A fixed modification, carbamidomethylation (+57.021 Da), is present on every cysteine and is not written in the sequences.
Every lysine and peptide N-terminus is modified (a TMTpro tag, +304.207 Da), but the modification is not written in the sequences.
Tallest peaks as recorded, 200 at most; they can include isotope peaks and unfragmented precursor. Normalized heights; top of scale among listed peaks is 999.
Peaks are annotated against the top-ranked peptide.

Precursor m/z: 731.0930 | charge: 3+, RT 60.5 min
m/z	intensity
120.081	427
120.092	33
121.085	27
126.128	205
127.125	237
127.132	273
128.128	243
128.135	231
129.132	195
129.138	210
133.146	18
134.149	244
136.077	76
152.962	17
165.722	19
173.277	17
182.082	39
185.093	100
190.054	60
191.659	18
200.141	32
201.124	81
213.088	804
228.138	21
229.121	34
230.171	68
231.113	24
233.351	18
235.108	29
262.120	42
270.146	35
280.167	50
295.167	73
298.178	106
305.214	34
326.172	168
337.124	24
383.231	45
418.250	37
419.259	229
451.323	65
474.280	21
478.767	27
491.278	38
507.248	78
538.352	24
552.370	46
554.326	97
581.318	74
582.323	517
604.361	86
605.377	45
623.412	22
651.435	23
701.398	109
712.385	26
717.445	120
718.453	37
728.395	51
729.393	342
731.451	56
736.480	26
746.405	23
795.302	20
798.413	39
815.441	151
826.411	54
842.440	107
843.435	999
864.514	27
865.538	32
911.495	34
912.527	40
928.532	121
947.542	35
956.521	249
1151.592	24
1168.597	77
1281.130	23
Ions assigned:
m/z 451.323: y1 +K
m/z 552.370: y2 +T
m/z 623.412: y3 +A
m/z 736.480: y4 +I
m/z 865.538: y5 +E
m/z 491.278: b2 +AD
m/z 604.361: b3 +L
m/z 717.445: b4 +I
m/z 864.514: b5 +F
m/z 729.393: y10-NH3++
m/z 947.542: b6-H2O
m/z 120.081: immonium F
m/z 305.214: whole tag
m/z 126.128: reporter ion
m/z 127.125: reporter ion
m/z 127.132: reporter ion
m/z 128.128: reporter ion
m/z 128.135: reporter ion
m/z 129.132: reporter ion
m/z 129.138: reporter ion
m/z 133.146: reporter ion
m/z 134.149: reporter ion
m/z 121.085: immonium F iso1
m/z 718.453: b4 iso1
Best candidate: ADLIFTVDFEIATK
Estimated probability: 0.99
Not ruled out: -
Modifications: only the fixed ones | Molecular formula: C90[13C]14H165N17[15N]4O29 | Mass error: +6.3 ppm | Explained intensity: 37% | Bonds covered: 9 of 13 | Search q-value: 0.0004 | Species: Mus musculus | Observed mass: 2190.257 Da | Order not fixed by the main ion series: A1-D2, T6-F9
Apparently also in the isolation window: NYFNLPDIY [z=2] - y1 182.082, y2 295.167, y4 507.248, b2 582.323, b4 843.435, b5 956.521, b7 1168.597

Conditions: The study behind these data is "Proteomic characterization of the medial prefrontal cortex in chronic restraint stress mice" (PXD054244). Origin (species): Mus musculus. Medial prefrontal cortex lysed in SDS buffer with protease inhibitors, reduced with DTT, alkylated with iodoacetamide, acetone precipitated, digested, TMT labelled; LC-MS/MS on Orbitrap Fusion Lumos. Recorded for this sample: material: medial prefrontal cortex. Protein digestion was performed with trypsin. Acquisition was done on Orbitrap Fusion Lumos.